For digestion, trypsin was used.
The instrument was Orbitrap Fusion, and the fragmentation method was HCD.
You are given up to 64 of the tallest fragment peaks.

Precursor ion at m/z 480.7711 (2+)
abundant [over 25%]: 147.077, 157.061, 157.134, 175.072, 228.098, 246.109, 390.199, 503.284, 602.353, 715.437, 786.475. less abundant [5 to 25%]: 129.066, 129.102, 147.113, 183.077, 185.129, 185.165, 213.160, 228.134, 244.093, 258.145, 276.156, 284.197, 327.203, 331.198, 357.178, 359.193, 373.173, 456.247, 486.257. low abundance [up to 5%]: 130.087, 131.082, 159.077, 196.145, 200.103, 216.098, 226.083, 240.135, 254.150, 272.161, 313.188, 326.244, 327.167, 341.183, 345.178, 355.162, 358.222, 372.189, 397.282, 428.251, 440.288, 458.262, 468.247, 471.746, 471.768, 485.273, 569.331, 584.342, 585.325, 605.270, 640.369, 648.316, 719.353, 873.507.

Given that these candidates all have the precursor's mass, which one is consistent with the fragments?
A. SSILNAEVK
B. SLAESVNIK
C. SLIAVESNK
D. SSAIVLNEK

Candidate D: SSAIVLNEK. Ion types: b and y; matched: 4 for A, 3 for B, 2 for C and 13 for D.

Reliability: confident, 99%
Peak annotations: 129.10 [y_1-18], 130.09 [y_1-17], 131.08 [internal SA-28], 147.08 [a_2], 147.11 [y_1], 157.06 [b_2-18], 157.13 [internal AI-28], 159.08 [internal SA], 175.07 [b_2], 185.13 [internal AI], 185.17 [internal IV-28], 213.16 [internal IV], 216.10 [internal NE-28], 226.08 [internal NE-18], 228.10 [b_3-18], 228.13 [internal LN], 244.09 [internal NE], 246.11 [b_3], 254.15 [internal SAI-18], 258.15 [y_2-18], 272.16 [internal SAI], 276.16 [y_2], 284.20 [internal AIV], 326.24 [internal IVL], 327.20 [internal VLN], 331.20 [a_4], 341.18 [b_4-18], 357.18 [internal LNE], 358.22 [y_6(2+)], 359.19 [b_4], 372.19 [y_3-18], 373.17 [y_3-17], 390.20 [y_3], 397.28 [internal AIVL], 428.25 [y_8-18(2+)], 440.29 [internal IVLN], 456.25 [internal VLNE], 458.26 [b_5], 471.77 [prec-18(2+)], 485.27 [y_4-18], 486.26 [y_4-17], 503.28 [y_4], 584.34 [y_5-18], 585.33 [y_5-17], 602.35 [y_5], 715.44 [y_6], 786.48 [y_7], 873.51 [y_8]